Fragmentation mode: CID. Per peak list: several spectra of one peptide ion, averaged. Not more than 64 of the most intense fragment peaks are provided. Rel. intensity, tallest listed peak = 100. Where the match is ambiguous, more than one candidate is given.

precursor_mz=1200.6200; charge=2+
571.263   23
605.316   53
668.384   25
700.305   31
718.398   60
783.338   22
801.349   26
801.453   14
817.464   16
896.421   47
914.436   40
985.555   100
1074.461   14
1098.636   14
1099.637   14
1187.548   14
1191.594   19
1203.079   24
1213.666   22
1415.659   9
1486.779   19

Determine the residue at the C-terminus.
Arginine, written R.

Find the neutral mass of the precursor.
2399.225 Da = 2 × (m/z − 1.00728).

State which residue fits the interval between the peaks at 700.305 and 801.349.
A difference of 101.044 is observed; it matches threonine (T), residue mass 101.048.

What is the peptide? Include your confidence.
EVDGGIETIC[+57.0215]LDLPAVITTDLR
Confidence: 0.99

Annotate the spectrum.
571.26 is b6 | 605.32 is y5 | 700.31 is b7 | 718.40 is y6 | 783.34 is b8-H2O | 801.35 is b8 | 817.46 is y7 | 896.42 is b9-H2O | 914.44 is b9 | 985.56 is y9 | 1074.46 is b10 | 1098.64 is y10 | 1099.64 is y10 M+1 | 1187.55 is b11 | 1191.59 is p-H2O++ | 1213.67 is y11 | 1415.66 is b13 | 1486.78 is y13

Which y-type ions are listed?
y5, y6, y7, y9, y10, y11 and y13.